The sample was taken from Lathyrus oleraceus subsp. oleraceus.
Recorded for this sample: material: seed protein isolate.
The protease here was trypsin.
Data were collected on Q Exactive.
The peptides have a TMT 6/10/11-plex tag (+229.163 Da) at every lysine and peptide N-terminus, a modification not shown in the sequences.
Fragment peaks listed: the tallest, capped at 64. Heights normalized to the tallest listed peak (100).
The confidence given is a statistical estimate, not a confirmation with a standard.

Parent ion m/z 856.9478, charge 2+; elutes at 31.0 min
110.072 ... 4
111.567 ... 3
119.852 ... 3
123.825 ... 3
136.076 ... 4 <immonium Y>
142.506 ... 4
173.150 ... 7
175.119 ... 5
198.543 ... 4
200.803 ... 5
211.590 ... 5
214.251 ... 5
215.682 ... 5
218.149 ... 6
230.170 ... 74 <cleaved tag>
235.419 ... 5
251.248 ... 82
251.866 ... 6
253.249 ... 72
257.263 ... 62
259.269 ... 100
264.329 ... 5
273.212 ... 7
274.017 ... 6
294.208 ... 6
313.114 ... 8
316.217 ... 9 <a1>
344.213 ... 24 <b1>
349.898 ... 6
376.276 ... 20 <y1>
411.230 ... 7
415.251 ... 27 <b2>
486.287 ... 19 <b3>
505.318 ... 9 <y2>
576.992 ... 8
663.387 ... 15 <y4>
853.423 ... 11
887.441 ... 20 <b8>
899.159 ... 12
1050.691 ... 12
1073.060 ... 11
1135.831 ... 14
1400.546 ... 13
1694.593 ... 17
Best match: NAASGAGEYSAEK
Match probability: 0.99
PTMs: only the fixed ones
Theoretical neutral mass: 1711.8783 Da
Error: +1.6 ppm
Matched intensity: 29%
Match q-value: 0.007
Species: Pisum sativum
Neutral mass: 1711.881 Da